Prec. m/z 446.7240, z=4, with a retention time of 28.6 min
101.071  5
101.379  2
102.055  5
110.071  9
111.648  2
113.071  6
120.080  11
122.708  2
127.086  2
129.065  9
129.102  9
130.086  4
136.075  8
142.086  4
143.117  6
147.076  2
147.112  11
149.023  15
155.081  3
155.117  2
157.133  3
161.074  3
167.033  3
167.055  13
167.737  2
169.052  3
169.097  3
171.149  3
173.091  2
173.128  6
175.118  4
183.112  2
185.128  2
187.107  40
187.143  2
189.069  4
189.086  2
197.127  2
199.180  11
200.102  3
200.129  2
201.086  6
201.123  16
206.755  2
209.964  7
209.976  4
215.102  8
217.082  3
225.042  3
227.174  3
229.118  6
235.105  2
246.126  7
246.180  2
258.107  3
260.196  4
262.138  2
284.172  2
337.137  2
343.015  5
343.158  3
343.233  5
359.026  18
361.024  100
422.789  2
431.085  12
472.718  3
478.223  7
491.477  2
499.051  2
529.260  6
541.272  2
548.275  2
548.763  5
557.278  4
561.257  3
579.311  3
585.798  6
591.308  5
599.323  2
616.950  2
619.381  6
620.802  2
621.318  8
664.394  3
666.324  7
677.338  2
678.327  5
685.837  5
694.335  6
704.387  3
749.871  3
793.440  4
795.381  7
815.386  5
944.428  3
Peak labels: 187.107 = a2; 147.112 = y1; 110.071 = immonium H; 129.102 = y1-H2O; 621.318 = y10(2+); 215.102 = b2; 585.798 = y9(2+); 529.260 = y8(2+); 101.071 = immonium Q; 678.327 = y5; 815.386 = y6; 685.837 = y11(2+); 102.055 = immonium E; 130.086 = y1-NH3; 749.871 = y13(2+); 472.718 = y7(2+); 200.102 = int AGA; 258.107 = int GAE; 343.158 = b4; 944.428 = y7; 541.272 = y4; 284.172 = y2; 262.138 = y4-H2O(2+); 677.338 = b13-H2O(2+)
Match: DVAGAEALLEHHQEHK - 99%
Molecular formula: C76H118N24O26
Cleavages seen: 13 of 15
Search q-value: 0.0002
Precursor neutral mass: 1782.867 Da
Order not shown by the fragments: D1-V2, Q13-E14

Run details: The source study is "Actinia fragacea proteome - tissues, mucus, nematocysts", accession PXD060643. The sample is from Actinia fragacea. Sample conditions: extract: SDT buffer protein extract, trypsin digest. For digestion, trypsin was used. Acquisition instrument: Q Exactive HF.